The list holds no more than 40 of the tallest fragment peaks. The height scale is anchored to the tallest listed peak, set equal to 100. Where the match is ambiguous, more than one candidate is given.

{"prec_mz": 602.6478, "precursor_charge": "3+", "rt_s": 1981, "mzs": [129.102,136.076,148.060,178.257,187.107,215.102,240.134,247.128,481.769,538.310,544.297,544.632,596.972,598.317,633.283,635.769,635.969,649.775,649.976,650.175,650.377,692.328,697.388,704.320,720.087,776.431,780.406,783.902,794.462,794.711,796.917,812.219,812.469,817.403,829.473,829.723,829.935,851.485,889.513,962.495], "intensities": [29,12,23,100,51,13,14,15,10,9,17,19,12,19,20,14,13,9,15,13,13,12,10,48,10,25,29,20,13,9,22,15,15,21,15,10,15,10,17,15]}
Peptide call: (pyro)-QKASSIVYKKEGEQVE
Chance of being right: 0.90
Modifications: cyclisation to pyroglutamate on the N-terminus | Molecular formula: C79H128N20O28 | Theoretical neutral mass: 1804.9207 Da | Mass error: +0.5 ppm | Cleavages seen: 5 of 15 | Protein: T-cell surface glycoprotein CD4 (CD4, P01730) | Protein positions: 205-220 | Protein's organism: Homo sapiens | Order not fixed by the main ion series: Q1-K2, A3-I6, Y8-Q14
Ion assignments: {"136.076": "imm. Y", "148.060": "y1", "240.134": "b2", "247.128": "y2", "596.972": "precursor-NH3+++", "598.317": "b6", "697.388": "b7", "780.406": "b14++", "783.902": "y14++", "829.935": "b15++"}

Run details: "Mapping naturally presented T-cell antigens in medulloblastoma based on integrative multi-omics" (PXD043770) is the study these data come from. Sample origin: Homo sapiens. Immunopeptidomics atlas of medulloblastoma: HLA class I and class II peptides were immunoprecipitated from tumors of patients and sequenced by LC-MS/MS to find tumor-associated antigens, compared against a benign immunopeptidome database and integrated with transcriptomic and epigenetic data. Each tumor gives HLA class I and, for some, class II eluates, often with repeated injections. Sample details: material: brain tumor tissue; clinical group: medulloblastoma; extract: HLA class II immunoprecipitation (Tü39 and L243). Data were acquired on peptides that had not been treated with a protease. The instrument was Orbitrap Fusion Lumos, and the fragmentation method was HCD.